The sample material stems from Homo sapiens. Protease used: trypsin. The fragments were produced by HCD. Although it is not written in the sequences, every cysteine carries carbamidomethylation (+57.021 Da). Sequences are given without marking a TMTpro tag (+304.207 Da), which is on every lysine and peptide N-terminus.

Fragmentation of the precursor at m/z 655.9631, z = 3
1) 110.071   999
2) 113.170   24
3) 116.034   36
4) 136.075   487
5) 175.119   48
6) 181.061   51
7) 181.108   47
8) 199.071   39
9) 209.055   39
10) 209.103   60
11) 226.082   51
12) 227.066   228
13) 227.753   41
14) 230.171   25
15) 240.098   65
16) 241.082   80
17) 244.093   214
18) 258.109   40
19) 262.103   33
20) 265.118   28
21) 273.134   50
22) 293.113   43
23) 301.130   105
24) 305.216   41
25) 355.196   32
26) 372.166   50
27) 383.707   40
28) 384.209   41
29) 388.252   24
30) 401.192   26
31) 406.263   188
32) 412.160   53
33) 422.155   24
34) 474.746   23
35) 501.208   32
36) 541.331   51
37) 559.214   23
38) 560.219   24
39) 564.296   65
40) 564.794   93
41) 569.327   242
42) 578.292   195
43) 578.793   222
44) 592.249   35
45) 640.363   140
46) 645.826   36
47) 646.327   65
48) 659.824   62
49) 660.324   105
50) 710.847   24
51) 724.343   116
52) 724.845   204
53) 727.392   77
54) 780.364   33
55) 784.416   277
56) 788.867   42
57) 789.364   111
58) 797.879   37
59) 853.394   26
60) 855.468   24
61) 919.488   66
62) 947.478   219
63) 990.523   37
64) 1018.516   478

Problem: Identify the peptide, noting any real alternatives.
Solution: TYASGYAHYEEQEN [very high, 99%]

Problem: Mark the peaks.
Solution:
imm. H	110.071
y1-NH3	116.034
imm. Y	136.075
int AH-CO	181.108
int AH	209.103
int EQ-H2O	240.098
y2-H2O	244.093
int EQ	258.109
y2	262.103
int YE-CO	265.118
int HY-CO	273.134
int YE	293.113
int HY	301.130
whole tag	305.216
int YAH	372.166
b1	406.263
int YEE	422.155
int AHYE	501.208
a2	541.331
int HYEE	559.214
b2	569.327
b8++	578.292
b8++ M+1	578.793
b3	640.363
b9++	659.824
b10++	724.343
b10++ M+1	724.845
b4	727.392
b5	784.416
b11++	788.867
a6	919.488
b6	947.478
a7	990.523
b7	1018.516

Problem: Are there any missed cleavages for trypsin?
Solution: Zero missed sites.